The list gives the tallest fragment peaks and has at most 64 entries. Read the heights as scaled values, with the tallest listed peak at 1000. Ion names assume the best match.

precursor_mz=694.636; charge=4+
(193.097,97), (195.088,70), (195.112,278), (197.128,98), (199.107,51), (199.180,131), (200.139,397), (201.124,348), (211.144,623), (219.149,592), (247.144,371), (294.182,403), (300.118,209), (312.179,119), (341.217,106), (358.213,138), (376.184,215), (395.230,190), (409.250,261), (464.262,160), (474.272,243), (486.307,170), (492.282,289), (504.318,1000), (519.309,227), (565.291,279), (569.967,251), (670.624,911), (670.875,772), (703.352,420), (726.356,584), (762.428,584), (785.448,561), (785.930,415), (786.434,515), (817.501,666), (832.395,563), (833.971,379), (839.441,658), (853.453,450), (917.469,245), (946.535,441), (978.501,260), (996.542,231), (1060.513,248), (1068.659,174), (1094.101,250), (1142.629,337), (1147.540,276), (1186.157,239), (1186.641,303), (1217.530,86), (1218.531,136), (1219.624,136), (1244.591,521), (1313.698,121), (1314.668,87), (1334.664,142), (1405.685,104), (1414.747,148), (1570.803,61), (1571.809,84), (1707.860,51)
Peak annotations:
294.182  y2
504.318  y4
817.501  y7
409.250  y7^2+
946.535  y8
1313.698  y11
1414.747  y12
1570.803  y14
785.930  y14^2+
1707.860  y15
569.967  y15^3+
1094.101  y20^2+
1142.629  y21^2+
1186.157  y22^2+
195.112  b2
492.282  b5
785.448  b8
1068.659  b11
833.971  b17^2+
486.307  y4-18
474.272  b5-18
358.213  internal-PLF
395.230  internal-PPLS
786.434  y14^2+ isotope
1571.809  y14 isotope
Interpretation: PPPLSPPVLGLHGVTFGYEGQKPLFK - 0.99
Mods: none
Chemical formula: C134H203N31O33
Theoretical neutral mass: 2774.5160 Da
Cleavages seen: 14 of 25
Protein: ATP-binding cassette sub-family F member 1 (Abcf1, Q6P542)
Measured neutral mass: 2774.515 Da
Peptide ends: one end was not made by the enzyme

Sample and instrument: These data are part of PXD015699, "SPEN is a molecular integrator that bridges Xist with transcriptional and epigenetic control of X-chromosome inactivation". In terms of species, the sample is from Mus musculus. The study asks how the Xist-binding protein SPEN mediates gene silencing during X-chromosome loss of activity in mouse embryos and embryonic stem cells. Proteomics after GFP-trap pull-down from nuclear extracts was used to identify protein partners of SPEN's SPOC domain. The sample: material: nuclear extract; extract: GFP-trap immunoprecipitate. The digestion used trypsin. Acquisition details: instrument Q Exactive HF-X, fragmentation HCD.